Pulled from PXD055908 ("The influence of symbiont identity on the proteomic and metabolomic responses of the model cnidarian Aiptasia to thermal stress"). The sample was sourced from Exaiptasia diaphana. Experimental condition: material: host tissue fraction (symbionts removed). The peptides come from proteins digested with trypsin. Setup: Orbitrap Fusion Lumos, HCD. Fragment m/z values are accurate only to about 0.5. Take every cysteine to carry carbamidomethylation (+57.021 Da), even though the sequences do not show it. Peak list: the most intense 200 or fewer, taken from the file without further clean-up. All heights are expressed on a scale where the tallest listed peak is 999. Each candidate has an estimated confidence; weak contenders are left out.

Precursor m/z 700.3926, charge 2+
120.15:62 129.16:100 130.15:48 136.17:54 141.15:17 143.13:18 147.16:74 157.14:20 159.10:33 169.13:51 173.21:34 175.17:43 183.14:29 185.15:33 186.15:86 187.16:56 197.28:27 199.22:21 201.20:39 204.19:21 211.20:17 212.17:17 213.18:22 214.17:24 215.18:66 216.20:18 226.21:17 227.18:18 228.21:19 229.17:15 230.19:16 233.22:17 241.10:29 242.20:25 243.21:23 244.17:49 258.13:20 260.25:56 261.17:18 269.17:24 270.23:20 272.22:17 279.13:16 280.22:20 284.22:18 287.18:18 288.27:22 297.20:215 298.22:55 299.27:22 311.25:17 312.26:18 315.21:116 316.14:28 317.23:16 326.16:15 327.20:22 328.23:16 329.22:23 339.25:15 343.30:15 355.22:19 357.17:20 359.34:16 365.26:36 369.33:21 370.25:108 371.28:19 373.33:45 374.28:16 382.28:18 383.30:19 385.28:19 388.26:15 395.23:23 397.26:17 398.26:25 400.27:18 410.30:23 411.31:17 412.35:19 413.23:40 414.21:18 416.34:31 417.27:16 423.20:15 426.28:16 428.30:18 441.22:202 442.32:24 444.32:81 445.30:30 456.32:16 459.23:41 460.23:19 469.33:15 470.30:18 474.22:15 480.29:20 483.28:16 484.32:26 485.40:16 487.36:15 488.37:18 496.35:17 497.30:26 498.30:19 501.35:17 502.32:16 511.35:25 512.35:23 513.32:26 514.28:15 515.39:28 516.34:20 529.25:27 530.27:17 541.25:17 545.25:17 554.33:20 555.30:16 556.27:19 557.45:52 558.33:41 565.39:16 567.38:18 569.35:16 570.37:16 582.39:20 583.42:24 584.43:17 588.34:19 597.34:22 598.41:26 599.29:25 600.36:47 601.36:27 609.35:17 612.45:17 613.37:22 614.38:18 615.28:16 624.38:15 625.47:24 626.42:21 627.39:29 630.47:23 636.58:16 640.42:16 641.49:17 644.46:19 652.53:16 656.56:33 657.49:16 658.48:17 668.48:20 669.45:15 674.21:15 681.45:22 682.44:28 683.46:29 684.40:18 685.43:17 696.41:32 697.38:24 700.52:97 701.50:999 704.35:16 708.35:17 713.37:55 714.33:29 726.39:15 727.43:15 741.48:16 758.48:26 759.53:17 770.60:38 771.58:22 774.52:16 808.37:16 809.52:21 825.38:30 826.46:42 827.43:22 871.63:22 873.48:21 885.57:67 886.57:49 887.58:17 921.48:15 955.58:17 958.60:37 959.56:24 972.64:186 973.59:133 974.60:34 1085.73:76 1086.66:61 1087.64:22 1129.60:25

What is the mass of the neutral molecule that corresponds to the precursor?
With 1.00728 as the proton mass, (m/z − 1.00728) × 2 = 1398.771 Da.

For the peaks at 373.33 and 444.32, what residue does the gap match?
Difference 70.99, in line with alanine (A) (residue mass 71.04).

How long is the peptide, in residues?
Peptide length = 13 residues.

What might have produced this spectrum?
EGQLSDNVIALIK
Match confidence: very strong

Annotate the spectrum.
147.16 = y1 +K; 260.25 = y2 +I; 373.33 = y3 +L; 444.32 = y4 +A; 557.45 = y5 +I; 656.56 = y6 +V; 770.60 = y7 +N; 885.57 = y8 +D; 972.64 = y9 +S; 1085.73 = y10 +L; 187.16 = b2 +EG; 315.21 = b3 +Q; 428.30 = b4 +L; 515.39 = b5 +S; 129.16 = y1-H2O; 426.28 = y4-H2O; 169.13 = b2-H2O; 297.20 = b3-H2O; 410.30 = b4-H2O; 497.30 = b5-H2O; 726.39 = b7-H2O; 727.43 = b7-NH3; 825.38 = b8-H2O; 826.46 = b8-NH3; 159.10 = a2; 287.18 = a3; 400.27 = a4; 374.28 = y3 isotope; 445.30 = y4 isotope; 657.49 = y6 isotope; 771.58 = y7 isotope; 827.43 = b8-NH3 isotope; 886.57 = y8 isotope; 973.59 = y9 isotope; 1086.66 = y10 isotope